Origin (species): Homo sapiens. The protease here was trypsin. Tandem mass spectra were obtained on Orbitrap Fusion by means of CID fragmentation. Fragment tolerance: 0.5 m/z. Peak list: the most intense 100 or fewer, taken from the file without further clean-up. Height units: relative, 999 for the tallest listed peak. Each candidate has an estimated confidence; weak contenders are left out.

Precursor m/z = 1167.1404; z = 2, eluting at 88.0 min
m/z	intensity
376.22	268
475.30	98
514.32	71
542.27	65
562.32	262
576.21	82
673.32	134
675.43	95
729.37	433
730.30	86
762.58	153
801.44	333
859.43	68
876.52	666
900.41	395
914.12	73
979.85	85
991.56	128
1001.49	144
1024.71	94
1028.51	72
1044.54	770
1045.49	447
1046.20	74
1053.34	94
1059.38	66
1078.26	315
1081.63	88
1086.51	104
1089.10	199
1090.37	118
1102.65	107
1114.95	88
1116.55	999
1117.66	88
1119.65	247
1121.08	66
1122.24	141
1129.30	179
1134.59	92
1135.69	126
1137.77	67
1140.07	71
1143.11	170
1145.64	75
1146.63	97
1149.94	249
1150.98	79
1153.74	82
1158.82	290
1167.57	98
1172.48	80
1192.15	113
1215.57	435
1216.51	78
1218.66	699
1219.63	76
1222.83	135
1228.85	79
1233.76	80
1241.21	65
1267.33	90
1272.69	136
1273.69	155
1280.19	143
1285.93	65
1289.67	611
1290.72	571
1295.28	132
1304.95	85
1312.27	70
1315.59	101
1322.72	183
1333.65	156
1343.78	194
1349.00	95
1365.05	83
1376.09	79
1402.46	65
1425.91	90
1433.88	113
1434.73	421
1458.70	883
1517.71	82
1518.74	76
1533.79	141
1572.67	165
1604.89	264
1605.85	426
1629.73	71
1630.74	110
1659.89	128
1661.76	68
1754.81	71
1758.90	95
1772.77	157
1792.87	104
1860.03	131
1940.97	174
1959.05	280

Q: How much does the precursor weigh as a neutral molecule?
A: Applying (m/z − 1.00728) × 2 yields 2332.266 Da.

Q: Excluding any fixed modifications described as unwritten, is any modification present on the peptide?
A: Yes. The peptide carries the following: a TMT 6/10/11-plex tag on the N-terminus, carbamidomethylation on C10 and a TMT 6/10/11-plex tag on K17.

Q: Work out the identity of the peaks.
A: 376.22 y_1 +K(tmt), 1289.67 y_9, 1517.71 y_11 +ID, 1604.89 y_12 +S, 729.37 b_5, 1044.54 b_8 +SID, 1172.48 b_9 +Q, 1629.73 b_13, 1272.69 y_9-NH3, 1758.90 y_14-H2O, 1315.59 b_10-NH3, 1940.97 b_16-NH3, 730.30 b_5 13C, 1045.49 b_8 13C, 1290.72 y_9 13C, 1518.74 y_11 13C

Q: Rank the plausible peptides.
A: (tmt)-GNRGDSIDQC(cam)ALIQSIK(tmt)
Match confidence: very strong

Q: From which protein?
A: Collagen alpha-3(VI) chain (COL6A3, P12111), residues 2368 to 2384.

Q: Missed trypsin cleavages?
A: Cleavage did not occur after R3; the total is 1.

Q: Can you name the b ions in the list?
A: b5, b8, b9 and b13.

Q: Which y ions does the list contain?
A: y1, y9, y11 and y12.